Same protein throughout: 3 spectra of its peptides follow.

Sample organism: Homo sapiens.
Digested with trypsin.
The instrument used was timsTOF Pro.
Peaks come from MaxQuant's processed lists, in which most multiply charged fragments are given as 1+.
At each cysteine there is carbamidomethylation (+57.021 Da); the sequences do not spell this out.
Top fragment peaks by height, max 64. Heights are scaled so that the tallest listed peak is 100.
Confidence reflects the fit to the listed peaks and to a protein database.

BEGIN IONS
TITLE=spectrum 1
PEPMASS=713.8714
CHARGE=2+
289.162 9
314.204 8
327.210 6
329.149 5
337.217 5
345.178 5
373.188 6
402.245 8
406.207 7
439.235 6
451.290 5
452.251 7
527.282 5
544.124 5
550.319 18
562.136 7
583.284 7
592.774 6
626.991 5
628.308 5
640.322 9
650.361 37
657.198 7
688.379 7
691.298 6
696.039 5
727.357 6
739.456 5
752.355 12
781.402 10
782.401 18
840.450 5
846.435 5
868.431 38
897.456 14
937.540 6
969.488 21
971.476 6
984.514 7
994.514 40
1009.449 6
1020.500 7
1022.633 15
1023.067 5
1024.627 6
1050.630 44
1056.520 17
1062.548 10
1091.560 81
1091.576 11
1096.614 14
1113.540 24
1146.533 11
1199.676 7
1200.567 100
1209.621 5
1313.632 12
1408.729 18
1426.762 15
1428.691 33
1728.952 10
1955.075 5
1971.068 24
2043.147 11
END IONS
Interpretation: LLSGSTSMTFLNR - 0.99
Peak assignments: y2 = 289.162, b3 = 314.204, internal LSGS = 345.178, y3 = 402.245, y5 = 650.361, y6 = 781.402, y7 = 868.431, y8 = 969.488, y9 = 1056.520, y10 = 1113.540, y11 = 1200.567, y12 = 1313.632

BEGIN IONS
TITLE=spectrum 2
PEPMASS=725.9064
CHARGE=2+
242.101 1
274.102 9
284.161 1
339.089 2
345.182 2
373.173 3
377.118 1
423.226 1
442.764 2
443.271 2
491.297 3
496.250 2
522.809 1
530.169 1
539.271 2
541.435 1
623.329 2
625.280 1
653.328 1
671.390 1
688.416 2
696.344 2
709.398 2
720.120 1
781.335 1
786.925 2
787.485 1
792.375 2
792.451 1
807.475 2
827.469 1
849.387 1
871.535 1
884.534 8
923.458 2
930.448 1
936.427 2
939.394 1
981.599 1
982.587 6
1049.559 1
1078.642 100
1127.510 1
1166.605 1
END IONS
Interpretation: SDAVPPPVITWLR - 0.99
Peak assignments: b3 = 274.102, b4 = 373.173, y7(2+) = 442.764, y8(2+) = 491.297, y5-NH3 = 671.390, y5 = 688.416, y6 = 787.485, y7 = 884.534, y8 = 981.599, y9 = 1078.642

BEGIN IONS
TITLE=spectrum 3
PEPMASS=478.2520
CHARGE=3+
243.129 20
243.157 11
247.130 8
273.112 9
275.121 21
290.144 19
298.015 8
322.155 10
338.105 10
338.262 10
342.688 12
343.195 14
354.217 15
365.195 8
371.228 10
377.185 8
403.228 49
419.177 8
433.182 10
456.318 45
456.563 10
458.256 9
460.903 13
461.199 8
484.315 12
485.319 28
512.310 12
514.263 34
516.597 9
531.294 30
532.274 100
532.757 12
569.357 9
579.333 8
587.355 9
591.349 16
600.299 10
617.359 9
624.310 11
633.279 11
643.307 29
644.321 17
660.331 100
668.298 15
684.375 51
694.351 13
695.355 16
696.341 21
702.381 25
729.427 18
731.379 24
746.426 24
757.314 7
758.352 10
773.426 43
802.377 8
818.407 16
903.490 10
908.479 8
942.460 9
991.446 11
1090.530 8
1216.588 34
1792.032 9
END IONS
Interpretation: KLEIMSAQEIDR - 0.99
Peak assignments: y2 = 290.144, y5-NH3(2+) = 322.155, b6-H2O(2+) = 342.688, b3 = 371.228, y3 = 403.228, a4 = 456.318, b4 = 484.315, y4-H2O = 514.263, y4 = 532.274, y5-NH3 = 643.307, y11-NH3(2+) = 644.321, y5 = 660.331, b6-H2O = 684.375, b6 = 702.381, y6 = 731.379, b7 = 773.426, y7 = 818.407

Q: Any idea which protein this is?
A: Hemicentin-1 (HMCN1, Q96RW7).